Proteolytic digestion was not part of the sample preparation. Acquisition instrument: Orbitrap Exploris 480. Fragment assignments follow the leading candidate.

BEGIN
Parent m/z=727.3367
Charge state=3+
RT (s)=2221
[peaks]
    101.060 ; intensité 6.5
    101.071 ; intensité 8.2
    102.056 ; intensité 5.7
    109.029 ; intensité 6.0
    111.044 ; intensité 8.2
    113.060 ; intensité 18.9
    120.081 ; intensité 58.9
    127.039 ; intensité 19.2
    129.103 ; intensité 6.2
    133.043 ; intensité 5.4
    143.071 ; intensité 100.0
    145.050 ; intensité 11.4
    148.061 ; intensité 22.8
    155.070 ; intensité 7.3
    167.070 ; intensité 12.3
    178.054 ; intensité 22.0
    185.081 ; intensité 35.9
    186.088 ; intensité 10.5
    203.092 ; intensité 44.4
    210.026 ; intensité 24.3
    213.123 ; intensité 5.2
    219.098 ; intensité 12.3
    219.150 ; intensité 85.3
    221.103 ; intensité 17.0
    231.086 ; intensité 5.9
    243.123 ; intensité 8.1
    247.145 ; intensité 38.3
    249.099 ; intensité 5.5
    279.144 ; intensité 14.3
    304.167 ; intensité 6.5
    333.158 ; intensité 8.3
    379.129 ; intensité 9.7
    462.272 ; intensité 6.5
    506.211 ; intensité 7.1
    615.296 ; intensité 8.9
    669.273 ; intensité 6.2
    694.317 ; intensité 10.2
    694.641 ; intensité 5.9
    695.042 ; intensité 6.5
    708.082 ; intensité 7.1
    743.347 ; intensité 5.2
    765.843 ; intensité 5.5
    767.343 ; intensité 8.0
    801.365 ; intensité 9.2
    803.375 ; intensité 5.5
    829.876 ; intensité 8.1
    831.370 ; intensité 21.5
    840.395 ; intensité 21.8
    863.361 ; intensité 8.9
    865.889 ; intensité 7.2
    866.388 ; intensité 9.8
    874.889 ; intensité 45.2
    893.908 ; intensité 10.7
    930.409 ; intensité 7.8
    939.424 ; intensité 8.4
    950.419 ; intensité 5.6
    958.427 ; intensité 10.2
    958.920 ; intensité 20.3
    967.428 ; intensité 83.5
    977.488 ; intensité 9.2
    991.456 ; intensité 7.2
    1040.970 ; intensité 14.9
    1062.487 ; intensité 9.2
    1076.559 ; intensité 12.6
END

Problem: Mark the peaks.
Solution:
148.061	y(1)
219.098	y(2)
506.211	y(5)
669.273	y(6)
863.361	y(8)
991.456	y(9)
1062.487	y(10)
767.343	y(14)²⁺
831.370	y(16)²⁺
874.889	y(17)²⁺
967.428	y(19)²⁺
1040.970	y(20)²⁺
247.145	b(2)
304.167	b(3)
865.889	y(17)-H2O²⁺
930.409	y(18)-NH3²⁺
958.427	y(19)-H2O²⁺
958.920	y(19)-NH3²⁺
219.150	a(2)
186.088	int(GQ)
333.158	int(FGQ)
101.071	imm Q
102.056	imm E
120.081	imm F
866.388	y(17)-H2O²⁺+i

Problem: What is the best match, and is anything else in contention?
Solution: VFGQSGAGNNWAKGHYTEGAE
Probability correct: 0.99

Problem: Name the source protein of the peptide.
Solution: Tubulin beta-4A chain (TUBB4A, P04350), residues 91 to 111; the same sequence is also encoded elsewhere (other genes: 4).

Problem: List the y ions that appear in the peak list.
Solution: y1, y2, y5, y6, y8, y9, y10, y14, y16, y17, y19 and y20.

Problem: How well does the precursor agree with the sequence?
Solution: From the calculated m/z, 727.3312, an error of +7.5 ppm follows.

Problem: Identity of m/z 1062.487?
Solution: m/z 1062.487 is labelled y(10), which refers to the last 10 residues (AKGHYTEGAE), charge 1+.